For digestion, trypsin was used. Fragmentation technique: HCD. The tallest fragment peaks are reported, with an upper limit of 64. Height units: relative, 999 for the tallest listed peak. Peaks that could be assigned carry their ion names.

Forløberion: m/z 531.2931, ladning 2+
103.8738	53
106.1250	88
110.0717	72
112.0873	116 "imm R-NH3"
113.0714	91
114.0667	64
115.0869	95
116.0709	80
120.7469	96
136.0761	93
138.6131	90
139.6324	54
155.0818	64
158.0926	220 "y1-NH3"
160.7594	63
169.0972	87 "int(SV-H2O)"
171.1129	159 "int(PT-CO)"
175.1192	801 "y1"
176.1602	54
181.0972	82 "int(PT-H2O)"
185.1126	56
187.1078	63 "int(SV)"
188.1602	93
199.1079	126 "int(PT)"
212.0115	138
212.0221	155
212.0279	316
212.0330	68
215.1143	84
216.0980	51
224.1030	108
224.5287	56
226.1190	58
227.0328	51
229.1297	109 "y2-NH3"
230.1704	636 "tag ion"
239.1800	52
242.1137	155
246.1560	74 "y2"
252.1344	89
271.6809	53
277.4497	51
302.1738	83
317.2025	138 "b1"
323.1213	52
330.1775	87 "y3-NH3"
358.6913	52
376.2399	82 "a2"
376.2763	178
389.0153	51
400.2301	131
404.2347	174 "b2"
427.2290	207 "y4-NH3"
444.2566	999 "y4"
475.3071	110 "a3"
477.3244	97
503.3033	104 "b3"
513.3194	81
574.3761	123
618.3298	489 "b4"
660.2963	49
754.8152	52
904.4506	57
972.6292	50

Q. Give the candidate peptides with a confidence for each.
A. (tmt)-SSVDPTAR (0.99)

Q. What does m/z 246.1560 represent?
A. Peak m/z 246.1560 -> y2: the last 2 residues (AR), charge 1+.

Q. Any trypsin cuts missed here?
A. No, none.

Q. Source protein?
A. Transcription-associated protein 1 (Nipped-A, Q8I8U7), residues 1804 to 1811.

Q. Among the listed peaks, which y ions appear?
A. y1, y2 and y4.